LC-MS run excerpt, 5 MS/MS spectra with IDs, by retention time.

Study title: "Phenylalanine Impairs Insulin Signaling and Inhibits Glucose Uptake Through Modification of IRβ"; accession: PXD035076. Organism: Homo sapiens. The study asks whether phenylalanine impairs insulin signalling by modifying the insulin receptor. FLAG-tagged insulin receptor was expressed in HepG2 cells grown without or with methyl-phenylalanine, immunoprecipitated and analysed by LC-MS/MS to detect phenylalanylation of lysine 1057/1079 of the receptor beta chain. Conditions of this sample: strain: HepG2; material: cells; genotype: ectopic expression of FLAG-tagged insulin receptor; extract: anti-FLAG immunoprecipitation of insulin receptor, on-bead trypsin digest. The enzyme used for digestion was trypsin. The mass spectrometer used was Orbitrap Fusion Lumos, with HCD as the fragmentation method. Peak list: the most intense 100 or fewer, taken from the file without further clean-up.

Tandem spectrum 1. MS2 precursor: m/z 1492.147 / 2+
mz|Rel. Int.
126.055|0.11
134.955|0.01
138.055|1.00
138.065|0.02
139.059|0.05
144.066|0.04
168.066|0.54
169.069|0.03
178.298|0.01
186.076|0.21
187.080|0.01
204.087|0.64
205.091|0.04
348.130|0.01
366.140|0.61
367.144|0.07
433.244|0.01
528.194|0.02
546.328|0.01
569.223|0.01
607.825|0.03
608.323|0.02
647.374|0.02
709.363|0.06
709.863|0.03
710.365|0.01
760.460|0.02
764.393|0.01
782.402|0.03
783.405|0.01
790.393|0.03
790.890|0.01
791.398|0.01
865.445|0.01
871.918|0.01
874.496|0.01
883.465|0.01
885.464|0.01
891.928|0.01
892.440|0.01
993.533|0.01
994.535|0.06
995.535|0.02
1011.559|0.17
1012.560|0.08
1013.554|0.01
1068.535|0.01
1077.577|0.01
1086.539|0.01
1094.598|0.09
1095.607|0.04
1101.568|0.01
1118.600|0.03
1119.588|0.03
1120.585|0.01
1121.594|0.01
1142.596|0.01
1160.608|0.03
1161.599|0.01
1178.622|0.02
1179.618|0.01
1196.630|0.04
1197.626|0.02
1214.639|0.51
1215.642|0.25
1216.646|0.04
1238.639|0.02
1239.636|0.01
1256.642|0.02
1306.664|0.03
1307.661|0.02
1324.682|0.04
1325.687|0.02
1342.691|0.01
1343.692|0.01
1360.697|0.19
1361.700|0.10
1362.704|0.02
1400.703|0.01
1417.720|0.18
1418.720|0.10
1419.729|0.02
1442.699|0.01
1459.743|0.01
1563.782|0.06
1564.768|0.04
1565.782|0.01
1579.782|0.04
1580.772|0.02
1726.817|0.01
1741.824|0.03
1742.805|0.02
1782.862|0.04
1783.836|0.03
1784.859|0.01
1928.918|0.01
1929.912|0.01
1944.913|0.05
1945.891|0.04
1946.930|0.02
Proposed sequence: HN(+1971.72)LTITQGK, probability 90%
Matched intensity: 81%; Bond coverage: 5 of 8; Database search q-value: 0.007; Protein: Insulin receptor (INSR, P06213); Observed mass: 2982.279 Da
Peak labels: 138.055 oxonium HexNAc fragment, 139.059 oxonium HexNAc fragment+i, 144.066 oxonium HexNAc fragment, 168.066 oxonium HexNAc-2H2O, 169.069 oxonium HexNAc-2H2O+i, 186.076 oxonium HexNAc-H2O, 187.080 oxonium HexNAc-H2O+i, 204.087 oxonium HexNAc, 205.091 oxonium HexNAc+i, 366.140 oxonium HexHexNAc, 367.144 oxonium HexHexNAc+i, 433.244 y4, 528.194 oxonium Hex2HexNAc, 546.328 y5, 607.825 Y1^2, 608.323 Y1^2+i, 647.374 y6, 709.363 Y2^2, 709.863 Y2^2+i, 710.365 Y2^2+2i, 760.460 y7, 782.402 Y2+Fuc^2, 790.393 Y3^2, 790.890 Y3^2+i, 791.398 Y3^2+2i, 874.496 y8, 1011.559 Y0, 1012.560 Y0+i, 1214.639 Y1, 1215.642 Y1+i, 1216.646 Y1+2i, 1360.697 Y1+Fuc, 1361.700 Y1+Fuc+i, 1362.704 Y1+Fuc+2i, 1417.720 Y2, 1418.720 Y2+i, 1419.729 Y2+2i, 1563.782 Y2+Fuc, 1579.782 Y3, 1580.772 Y3+i, 1741.824 Y4

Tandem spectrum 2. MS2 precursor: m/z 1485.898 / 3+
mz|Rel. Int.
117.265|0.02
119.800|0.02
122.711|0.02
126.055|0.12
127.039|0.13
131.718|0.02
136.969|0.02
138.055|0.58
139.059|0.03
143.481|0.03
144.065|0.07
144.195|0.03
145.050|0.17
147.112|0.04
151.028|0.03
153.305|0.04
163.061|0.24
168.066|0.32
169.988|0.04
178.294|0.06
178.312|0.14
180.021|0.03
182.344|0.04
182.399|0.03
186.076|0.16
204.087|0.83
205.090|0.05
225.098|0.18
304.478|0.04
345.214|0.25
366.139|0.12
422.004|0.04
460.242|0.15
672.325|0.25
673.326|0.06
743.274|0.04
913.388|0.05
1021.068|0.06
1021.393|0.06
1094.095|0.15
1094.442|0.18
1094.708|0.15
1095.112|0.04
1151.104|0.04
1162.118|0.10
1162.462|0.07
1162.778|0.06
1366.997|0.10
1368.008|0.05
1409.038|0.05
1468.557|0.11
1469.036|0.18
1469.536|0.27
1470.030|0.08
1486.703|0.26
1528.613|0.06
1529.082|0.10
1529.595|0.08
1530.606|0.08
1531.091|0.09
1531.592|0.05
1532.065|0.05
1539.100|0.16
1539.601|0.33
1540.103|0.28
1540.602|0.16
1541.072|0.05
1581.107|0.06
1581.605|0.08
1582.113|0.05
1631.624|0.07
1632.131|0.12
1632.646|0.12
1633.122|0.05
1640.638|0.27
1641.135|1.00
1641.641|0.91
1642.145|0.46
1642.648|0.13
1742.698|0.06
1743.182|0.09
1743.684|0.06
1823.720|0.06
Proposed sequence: SHGC(+57.02)TAEGLC(+57.02)C(+57.02)HSEC(+57.02)LGN(+1378.48)C(+57.02)SQPDDPTK, probability 90%
Matched intensity: 60%; Bond coverage: 7 of 26; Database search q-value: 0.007; Protein: Insulin receptor (INSR, P06213); Observed mass: 4454.672 Da
Peak labels: 138.055 oxonium HexNAc fragment, 139.059 oxonium HexNAc fragment+i, 144.065 oxonium HexNAc fragment, 147.112 y1, 168.066 oxonium HexNAc-2H2O, 186.076 oxonium HexNAc-H2O, 204.087 oxonium HexNAc, 205.090 oxonium HexNAc+i, 225.098 b2, 345.214 y3, 366.139 oxonium HexHexNAc, 460.242 y4, 672.325 y6, 673.326 y6+i, 743.274 b7, 913.388 b9, 1094.095 Y1^3, 1366.997 b24^2, 1539.100 Y0^2, 1539.601 Y0^2+i, 1540.103 Y0^2+2i, 1540.602 Y0^2+3i, 1640.638 Y1^2, 1641.135 Y1^2+i, 1641.641 Y1^2+2i, 1642.145 Y1^2+3i

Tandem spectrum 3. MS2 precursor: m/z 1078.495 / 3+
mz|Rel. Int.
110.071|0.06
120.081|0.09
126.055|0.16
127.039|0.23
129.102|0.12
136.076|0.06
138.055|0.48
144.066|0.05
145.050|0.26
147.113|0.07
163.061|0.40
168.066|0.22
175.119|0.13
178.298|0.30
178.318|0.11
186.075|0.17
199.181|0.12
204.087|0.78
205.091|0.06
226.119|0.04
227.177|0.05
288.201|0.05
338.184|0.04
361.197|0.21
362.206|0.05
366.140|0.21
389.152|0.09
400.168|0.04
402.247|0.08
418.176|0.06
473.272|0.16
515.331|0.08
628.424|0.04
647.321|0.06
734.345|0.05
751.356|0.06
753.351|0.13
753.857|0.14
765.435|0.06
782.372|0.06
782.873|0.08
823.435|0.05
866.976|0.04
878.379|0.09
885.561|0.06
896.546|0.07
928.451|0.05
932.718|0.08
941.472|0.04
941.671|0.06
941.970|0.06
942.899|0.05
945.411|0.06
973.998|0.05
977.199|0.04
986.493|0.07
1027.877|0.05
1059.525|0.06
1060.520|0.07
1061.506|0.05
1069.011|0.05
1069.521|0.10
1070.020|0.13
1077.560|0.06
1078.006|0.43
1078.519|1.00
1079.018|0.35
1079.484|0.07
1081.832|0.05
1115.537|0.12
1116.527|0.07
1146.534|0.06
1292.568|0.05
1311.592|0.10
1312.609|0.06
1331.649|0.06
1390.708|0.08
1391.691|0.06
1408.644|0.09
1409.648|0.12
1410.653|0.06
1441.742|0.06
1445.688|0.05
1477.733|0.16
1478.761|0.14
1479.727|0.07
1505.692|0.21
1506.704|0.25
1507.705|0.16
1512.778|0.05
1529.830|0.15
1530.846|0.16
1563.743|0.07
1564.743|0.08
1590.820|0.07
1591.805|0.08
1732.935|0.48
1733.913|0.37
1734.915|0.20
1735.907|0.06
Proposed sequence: GC(+57.02)TVINGSLIINIR carrying about 1703 Da of N-glycan of unsettled composition, taking the precursor as the M+1 isotope peak, probability 90%
Observed mass: 3232.463 Da
Peak labels: 138.055 oxonium HexNAc fragment, 144.066 oxonium HexNAc fragment, 168.066 oxonium HexNAc-2H2O, 175.119 y1, 186.075 oxonium HexNAc-H2O, 204.087 oxonium HexNAc, 205.091 oxonium HexNAc+i, 288.201 y2, 366.140 oxonium HexHexNAc, 400.168 b4-H2O, 402.247 y3, 418.176 b4, 515.331 y4, 628.424 y5, 765.435 Y0^2, 866.976 Y1^2, 885.561 y8, 1529.830 Y0, 1530.846 Y0+i, 1732.935 Y1

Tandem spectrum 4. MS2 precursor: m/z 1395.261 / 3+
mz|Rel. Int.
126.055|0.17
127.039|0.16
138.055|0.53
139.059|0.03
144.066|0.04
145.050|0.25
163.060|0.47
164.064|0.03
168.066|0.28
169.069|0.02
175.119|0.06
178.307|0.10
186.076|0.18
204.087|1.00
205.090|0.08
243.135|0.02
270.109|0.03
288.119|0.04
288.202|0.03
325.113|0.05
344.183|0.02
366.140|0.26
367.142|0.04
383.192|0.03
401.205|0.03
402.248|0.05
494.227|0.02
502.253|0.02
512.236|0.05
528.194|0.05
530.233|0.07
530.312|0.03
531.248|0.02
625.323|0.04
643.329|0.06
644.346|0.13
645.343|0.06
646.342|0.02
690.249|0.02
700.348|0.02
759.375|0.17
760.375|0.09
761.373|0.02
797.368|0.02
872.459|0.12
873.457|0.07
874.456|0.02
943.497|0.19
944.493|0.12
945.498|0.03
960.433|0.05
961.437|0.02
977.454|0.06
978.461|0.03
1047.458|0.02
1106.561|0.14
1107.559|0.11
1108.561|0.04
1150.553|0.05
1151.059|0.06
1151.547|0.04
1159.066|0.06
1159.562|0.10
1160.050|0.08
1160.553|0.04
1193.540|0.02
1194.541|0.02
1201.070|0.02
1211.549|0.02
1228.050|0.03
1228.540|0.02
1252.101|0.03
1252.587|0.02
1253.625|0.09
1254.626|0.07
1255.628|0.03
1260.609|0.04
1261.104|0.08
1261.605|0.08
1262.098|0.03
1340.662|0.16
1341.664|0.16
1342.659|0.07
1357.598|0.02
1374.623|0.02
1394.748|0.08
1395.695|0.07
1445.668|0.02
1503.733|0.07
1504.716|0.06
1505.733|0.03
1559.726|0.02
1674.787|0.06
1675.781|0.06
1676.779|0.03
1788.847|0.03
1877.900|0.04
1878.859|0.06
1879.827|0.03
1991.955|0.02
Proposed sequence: GETLEIGN(+1864.63)YSFYALDNQNLR via the M+2 peak, probability 90%
Matched intensity: 72%; Bond coverage: 16 of 19; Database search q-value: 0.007; Protein: Insulin receptor (INSR, P06213); Observed mass: 4182.761 Da (M+2 peak)
Peak labels: 138.055 oxonium HexNAc fragment, 139.059 oxonium HexNAc fragment+i, 144.066 oxonium HexNAc fragment, 168.066 oxonium HexNAc-2H2O, 169.069 oxonium HexNAc-2H2O+i, 175.119 y1, 186.076 oxonium HexNAc-H2O, 204.087 oxonium HexNAc, 205.090 oxonium HexNAc+i, 243.135 internal LE, 270.109 b3-H2O, 288.119 b3, 288.202 y2, 344.183 internal ETL, 366.140 oxonium HexHexNAc, 367.142 oxonium HexHexNAc+i, 383.192 b4-H2O, 401.205 b4, 402.248 y3, 512.236 b5-H2O, 528.194 oxonium Hex2HexNAc, 530.312 y4, 625.323 b6-H2O, 643.329 b6, 644.346 y5, 700.348 b7, 759.375 y6, 760.375 y6+i, 761.373 y6+2i, 797.368 b8-NH3, 872.459 y7, 873.457 y7+i, 874.456 y7+2i, 943.497 y8, 944.493 y8+i, 945.498 y8+2i, 960.433 b9-NH3, 961.437 b9-NH3+i, 977.454 b9, 978.461 b9+i, 1047.458 b10-NH3, 1106.561 y9, 1107.559 y9+i, 1108.561 y9+2i, 1159.066 Y0^2, 1159.562 Y0^2+i, 1193.540 b11-H2O, 1194.541 b11-NH3, 1211.549 b11, 1253.625 y10, 1254.626 y10+i, 1255.628 y10+2i, 1260.609 Y1^2, 1261.104 Y1^2+i, 1261.605 Y1^2+2i, 1262.098 Y1^2+3i, 1340.662 y11, 1341.664 y11+i, 1342.659 y11+2i, 1357.598 b12-NH3, 1374.623 b12, 1445.668 b13, 1503.733 y12, 1674.787 y14, 1675.781 y14+i, 1676.779 y14+2i

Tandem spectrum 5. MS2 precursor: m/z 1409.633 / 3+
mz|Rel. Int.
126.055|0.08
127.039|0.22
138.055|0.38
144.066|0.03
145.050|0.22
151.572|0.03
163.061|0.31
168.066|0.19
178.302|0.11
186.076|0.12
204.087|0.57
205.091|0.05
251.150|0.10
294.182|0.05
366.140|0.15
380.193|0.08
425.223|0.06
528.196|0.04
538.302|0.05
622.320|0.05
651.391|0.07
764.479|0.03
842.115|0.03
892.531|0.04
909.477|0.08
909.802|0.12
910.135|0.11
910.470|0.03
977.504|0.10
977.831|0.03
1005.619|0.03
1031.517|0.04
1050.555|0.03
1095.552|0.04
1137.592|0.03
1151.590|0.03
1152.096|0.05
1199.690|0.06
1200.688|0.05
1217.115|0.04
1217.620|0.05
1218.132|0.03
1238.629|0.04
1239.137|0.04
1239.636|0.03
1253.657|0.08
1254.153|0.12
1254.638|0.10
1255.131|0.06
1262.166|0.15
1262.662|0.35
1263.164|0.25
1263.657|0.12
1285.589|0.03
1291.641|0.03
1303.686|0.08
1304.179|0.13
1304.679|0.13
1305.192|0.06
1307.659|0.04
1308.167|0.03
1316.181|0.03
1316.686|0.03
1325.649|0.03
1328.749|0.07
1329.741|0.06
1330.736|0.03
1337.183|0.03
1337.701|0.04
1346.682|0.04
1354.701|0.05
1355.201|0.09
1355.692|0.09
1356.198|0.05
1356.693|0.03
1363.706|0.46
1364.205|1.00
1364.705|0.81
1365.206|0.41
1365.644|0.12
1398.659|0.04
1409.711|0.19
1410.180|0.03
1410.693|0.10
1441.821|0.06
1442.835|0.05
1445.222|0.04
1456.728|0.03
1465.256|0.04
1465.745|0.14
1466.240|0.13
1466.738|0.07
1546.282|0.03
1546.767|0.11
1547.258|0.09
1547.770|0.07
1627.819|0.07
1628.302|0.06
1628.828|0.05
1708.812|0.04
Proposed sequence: LHELEN(+1702.58)C(+57.02)SVIEGHLQILLMFK via the M+1 peak, probability 90%
Matched intensity: 59%; Bond coverage: 13 of 20; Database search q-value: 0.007; Protein: Insulin receptor (INSR, P06213); Observed mass: 4225.877 Da (M+1 peak)
Peak labels: 138.055 oxonium HexNAc fragment, 144.066 oxonium HexNAc fragment, 168.066 oxonium HexNAc-2H2O, 186.076 oxonium HexNAc-H2O, 204.087 oxonium HexNAc, 205.091 oxonium HexNAc+i, 251.150 b2, 294.182 y2, 366.140 oxonium HexHexNAc, 380.193 b3, 425.223 y3, 528.196 oxonium Hex2HexNAc, 538.302 y4, 622.320 b5, 651.391 y5, 764.479 y6, 892.531 y7, 909.477 Y1^3, 1005.619 y8, 1199.690 y10, 1200.688 y10+i, 1262.166 Y0^2, 1262.662 Y0^2+i, 1263.164 Y0^2+2i, 1263.657 Y0^2+3i, 1328.749 y11, 1363.706 Y1^2, 1364.205 Y1^2+i, 1364.705 Y1^2+2i, 1365.206 Y1^2+3i, 1441.821 y12, 1442.835 y12+i, 1465.256 Y2^2, 1465.745 Y2^2+i, 1466.240 Y2^2+2i, 1466.738 Y2^2+3i, 1546.282 Y3^2